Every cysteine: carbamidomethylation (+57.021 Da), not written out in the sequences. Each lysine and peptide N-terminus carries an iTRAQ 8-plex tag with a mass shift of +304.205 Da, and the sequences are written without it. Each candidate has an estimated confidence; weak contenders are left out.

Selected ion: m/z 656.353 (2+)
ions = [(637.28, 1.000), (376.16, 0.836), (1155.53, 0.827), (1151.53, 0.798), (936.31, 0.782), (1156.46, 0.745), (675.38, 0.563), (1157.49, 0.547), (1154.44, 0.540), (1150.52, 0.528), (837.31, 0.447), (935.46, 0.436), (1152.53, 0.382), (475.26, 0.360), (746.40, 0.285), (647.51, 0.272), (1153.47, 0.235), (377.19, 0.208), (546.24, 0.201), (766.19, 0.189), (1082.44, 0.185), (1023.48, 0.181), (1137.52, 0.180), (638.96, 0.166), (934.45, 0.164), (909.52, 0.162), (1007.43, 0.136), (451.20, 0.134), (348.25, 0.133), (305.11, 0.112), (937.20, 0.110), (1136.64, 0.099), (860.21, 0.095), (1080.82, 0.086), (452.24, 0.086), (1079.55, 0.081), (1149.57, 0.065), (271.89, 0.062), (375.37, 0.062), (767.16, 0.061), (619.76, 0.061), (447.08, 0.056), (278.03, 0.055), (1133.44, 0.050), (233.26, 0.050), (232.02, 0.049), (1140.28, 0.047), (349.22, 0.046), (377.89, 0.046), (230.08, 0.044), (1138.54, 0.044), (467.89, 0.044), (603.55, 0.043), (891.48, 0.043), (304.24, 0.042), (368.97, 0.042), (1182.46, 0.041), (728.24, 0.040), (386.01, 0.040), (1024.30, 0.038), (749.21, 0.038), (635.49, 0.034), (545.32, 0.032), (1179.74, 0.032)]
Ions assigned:
  637.28 y5
  766.19 y6
  837.31 y7
  936.31 y8
  376.16 b1
  475.26 b2
  546.24 b3
  675.38 b4
  746.40 b5
  909.52 b6
  1023.48 b7
  1137.52 b8
  749.21 y6-NH3
  891.48 b6-H2O
  348.25 a1
  647.51 prec-H2O++
  377.19 b1 13C
  767.16 y6 13C
  937.20 y8 13C
  1024.30 b7 13C
  1138.54 b8 13C
Best hit: AVAEAYNNR (confident)
Theoretical neutral mass: 1310.6886 Da | Bonds covered: 8 of 8 | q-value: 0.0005 | Observed mass: 1310.691 Da

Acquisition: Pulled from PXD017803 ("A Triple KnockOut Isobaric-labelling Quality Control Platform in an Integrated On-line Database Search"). This one is from Saccharomyces cerevisiae. Digested with trypsin. How were the ions fragmented? By CID. Low-resolution MS/MS; allow 0.5 m/z on fragment masses.